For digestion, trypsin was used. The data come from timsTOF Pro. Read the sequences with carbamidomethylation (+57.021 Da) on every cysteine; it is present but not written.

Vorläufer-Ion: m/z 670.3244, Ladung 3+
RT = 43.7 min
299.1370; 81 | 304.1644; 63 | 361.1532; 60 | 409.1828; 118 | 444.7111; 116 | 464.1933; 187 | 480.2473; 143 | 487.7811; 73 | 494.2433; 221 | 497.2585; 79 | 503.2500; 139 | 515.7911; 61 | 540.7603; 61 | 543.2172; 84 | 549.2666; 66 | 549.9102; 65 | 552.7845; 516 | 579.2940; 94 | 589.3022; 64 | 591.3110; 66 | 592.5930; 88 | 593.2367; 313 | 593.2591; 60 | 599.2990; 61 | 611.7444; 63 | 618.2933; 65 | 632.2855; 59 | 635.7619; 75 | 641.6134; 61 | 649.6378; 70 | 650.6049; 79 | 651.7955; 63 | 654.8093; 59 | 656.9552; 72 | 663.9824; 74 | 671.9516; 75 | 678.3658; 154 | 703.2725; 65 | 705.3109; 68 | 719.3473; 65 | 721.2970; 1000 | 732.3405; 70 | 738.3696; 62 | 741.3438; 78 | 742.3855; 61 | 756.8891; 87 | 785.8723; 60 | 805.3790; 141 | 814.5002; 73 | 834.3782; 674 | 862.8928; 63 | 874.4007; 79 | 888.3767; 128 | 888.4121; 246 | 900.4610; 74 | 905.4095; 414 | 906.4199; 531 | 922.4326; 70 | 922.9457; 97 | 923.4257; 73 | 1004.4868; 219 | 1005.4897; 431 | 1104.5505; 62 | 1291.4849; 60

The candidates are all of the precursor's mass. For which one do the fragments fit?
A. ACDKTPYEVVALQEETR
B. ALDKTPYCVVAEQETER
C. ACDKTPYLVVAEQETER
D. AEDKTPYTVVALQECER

D fits best.

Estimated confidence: 99%
Peak labels: y5 (721.2970), y6 (834.3782), b8 (906.4199), b10^2+ (552.7845), b9 (1005.4897), y7 (905.4095), y4 (593.2367), b8-18 (888.4121), b9-18^2+ (494.2433), y8 (1004.4868), y3 (464.1933), b7 (805.3790), b9^2+ (503.2500), y7-17 (888.3767), y6-17^2+ (409.1828), b8-18^2+ (444.7111), b11-18^2+ (579.2940), y2 (304.1644), b10 (1104.5505), y5^2+ (361.1532)